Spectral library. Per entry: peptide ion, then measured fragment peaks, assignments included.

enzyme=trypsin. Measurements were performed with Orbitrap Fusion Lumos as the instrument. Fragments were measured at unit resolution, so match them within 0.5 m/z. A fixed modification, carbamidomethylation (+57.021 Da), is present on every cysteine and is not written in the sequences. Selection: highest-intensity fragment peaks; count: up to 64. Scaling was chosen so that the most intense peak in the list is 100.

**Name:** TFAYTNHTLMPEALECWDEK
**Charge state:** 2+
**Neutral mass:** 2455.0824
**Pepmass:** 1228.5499
No.	MZ	RelativeIntensity	assignment
1	129.19	40	y1-H2O+
2	130.07	55
3	147.17	34	y1+
4	159.28	48	imm W
5	175.24	55
6	213.23	29
7	221.15	56	a2+
8	232.02	30
9	249.21	93	b2+
10	258.14	100
11	272.17	31
12	276.30	90	y2+
13	290.12	29
14	302.06	34
15	320.26	80	b3+
16	321.15	38
17	373.21	31
18	391.21	67	y3+
19	403.23	52
20	414.38	29
21	455.08	46
22	461.89	36
23	483.26	31	b4+
24	488.25	28
25	549.28	33
26	566.23	28	b5-H2O+
27	577.37	48	y4+
28	580.42	33
29	591.08	35
30	592.19	44
31	681.28	37	b6-NH3+
32	691.40	99
33	692.46	34
34	730.51	29	b13-H2O++
35	737.36	82	y5+
36	738.48	65
37	739.57	46
38	792.38	42
39	807.41	28	a7+
40	835.25	56
41	836.26	41
42	844.89	34
43	866.35	32	y6+
44	867.47	35
45	892.47	40
46	893.44	51
47	920.39	32
48	936.32	38	b8+
49	937.45	52
50	980.49	43
51	1001.36	44
52	1031.61	72
53	1032.48	41
54	1049.49	58	b9+
55	1050.49	65	y8+
56	1051.27	71
57	1165.46	38
58	1180.59	57	b10+
59	1181.54	99
60	1182.53	35
61	1220.69	45
62	1276.57	56	y10+
63	1277.46	41	y10+ isotope
64	1278.60	40
Certainty: 99%

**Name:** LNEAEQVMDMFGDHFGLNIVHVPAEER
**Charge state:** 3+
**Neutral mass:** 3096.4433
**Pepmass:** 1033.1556
No.	MZ	RelativeIntensity	assignment
1	110.15	13	imm H
2	175.18	18	y1+
3	183.09	16
4	200.16	12	a2+
5	201.16	11
6	211.16	14	b2-NH3+
7	228.18	44	b2+
8	229.26	10
9	240.08	9
10	244.19	28
11	258.16	9
12	272.19	11
13	300.27	14
14	304.20	22	y2+
15	315.13	15
16	329.19	15	a3+
17	331.19	13
18	334.21	12
19	340.12	13	b3-NH3+
20	357.18	31	b3+
21	358.16	10	b3+ isotope
22	383.16	14
23	411.19	20	b4-NH3+
24	419.33	11	y7++
25	428.30	22	b4+
26	429.33	14
27	433.29	10	y3+
28	444.19	12
29	447.26	17
30	504.28	9	y4+
31	512.25	9
32	540.35	10
33	557.31	15	b5+
34	601.30	100	y5+
35	602.32	37	y5+ isotope
36	603.30	15
37	604.34	9
38	667.56	9	y12++
39	668.28	10	b6-NH3+
40	700.36	27	y6+
41	701.35	10	y6+ isotope
42	717.36	13
43	718.39	15
44	809.77	24	y14++ or b14++
45	830.56	12
46	831.48	13
47	837.41	34	y7+
48	838.40	15	y7+ isotope
49	895.74	13	y16++
50	901.51	16
51	902.54	23	b16-H2O++
52	903.45	14
53	936.41	18	y8+
54	937.45	15
55	969.63	13
56	1014.56	13
57	1015.58	27
58	1016.52	13
59	1092.36	9	y19++
60	1093.21	10
61	1157.77	19	y20++
62	1158.47	17
63	1163.55	11	y10+
64	1207.81	15
Certainty: 99%